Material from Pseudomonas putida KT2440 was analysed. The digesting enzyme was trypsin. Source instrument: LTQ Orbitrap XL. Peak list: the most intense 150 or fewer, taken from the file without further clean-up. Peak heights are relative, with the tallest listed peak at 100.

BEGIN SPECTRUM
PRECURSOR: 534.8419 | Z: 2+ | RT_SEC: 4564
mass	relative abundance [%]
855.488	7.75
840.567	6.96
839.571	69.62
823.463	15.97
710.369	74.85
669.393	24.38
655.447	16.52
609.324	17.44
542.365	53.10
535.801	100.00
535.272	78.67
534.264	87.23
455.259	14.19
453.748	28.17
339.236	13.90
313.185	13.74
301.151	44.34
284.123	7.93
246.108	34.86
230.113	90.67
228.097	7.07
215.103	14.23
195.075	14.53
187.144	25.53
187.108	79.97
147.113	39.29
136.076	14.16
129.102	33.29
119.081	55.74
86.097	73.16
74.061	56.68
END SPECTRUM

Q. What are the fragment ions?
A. y1 = 147.113; y5 = 542.365; y6 = 655.447; y8 = 839.571; b2 = 230.113; b3 = 301.151; y1-H2O = 129.102; y2-NH3 = 187.108; b3-NH3 = 284.123; a1 = 74.061; internal QAI = 313.185; internal PLK = 339.236; imm(L/I) = 86.097; y8 M+1 = 840.567

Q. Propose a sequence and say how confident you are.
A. TQAILPLKGK
Confidence: almost certain, 99%
Runners-up: nothing close